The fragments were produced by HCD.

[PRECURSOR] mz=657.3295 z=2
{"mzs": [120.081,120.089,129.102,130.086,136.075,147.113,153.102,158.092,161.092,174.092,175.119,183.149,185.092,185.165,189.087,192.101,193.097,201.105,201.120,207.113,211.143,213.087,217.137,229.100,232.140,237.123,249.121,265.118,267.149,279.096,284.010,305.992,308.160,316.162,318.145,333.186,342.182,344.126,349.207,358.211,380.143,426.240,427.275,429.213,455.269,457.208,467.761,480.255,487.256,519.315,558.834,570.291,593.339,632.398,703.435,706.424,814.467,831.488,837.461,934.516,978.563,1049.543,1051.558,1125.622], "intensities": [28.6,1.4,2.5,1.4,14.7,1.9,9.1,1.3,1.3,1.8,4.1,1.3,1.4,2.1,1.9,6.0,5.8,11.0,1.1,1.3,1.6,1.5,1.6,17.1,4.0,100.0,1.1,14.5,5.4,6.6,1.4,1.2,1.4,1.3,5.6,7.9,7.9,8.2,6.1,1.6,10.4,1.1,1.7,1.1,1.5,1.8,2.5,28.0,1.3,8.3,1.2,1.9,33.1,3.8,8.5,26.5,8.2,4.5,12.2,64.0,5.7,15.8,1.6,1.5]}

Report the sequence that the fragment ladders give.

With a charge of 2+, the precursor at m/z 657.3295 amounts to 1312.644 Da as a neutral molecule.

y ions: C-terminus first, starting mass water plus a proton (19.018):
y1 175.119: +156.101 = R
y2 232.140: +57.021 = G
y3 333.186: +101.046 = T
y4 480.255: +147.069 = F
y5 593.339: +113.084 = L/I
y6 706.424: +113.085 = L/I
y7 837.461: +131.037 = M
y8 934.516: +97.055 = P
y9 1049.543: +115.027 = D
The gap from the last y ion to the whole peptide (MH+) is 264.11, which corresponds to maybe T + Y; order not shown

Here is the b series, read from the N-terminus and starting from a proton (1.007):
b2 265.118: +264.111 = maybe T + Y; order not shown
b3 380.143: +115.025 = D

What the steps support is [264.111]DPMLLFTGR; they leave the rest open. I and L are not distinguished.

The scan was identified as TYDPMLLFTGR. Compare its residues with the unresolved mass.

Gap 264.111 -> TY (264.111)
The peptide's calculated mass is 1312.649 Da.

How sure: firm, 99%
Marked peaks: 120.081 Imm-F; 136.075 Imm-Y; 158.092 y1-NH3; 175.119 y1; 185.092 int(DP-CO); 201.105 int(PM-CO); 213.087 int(DP); 229.100 int(PM); 232.140 y2; 237.123 a2; 249.121 int(FT); 265.118 b2; 279.096 int(YD); 316.162 y3-NH3; 333.186 y3; 342.182 int(PML); 344.126 int(DPM); 380.143 b3; 455.269 int(PMLL); 457.208 int(DPML); 467.761 y8²⁺; 480.255 y4; 593.339 y5; 706.424 y6; 837.461 y7; 934.516 y8; 1049.543 y9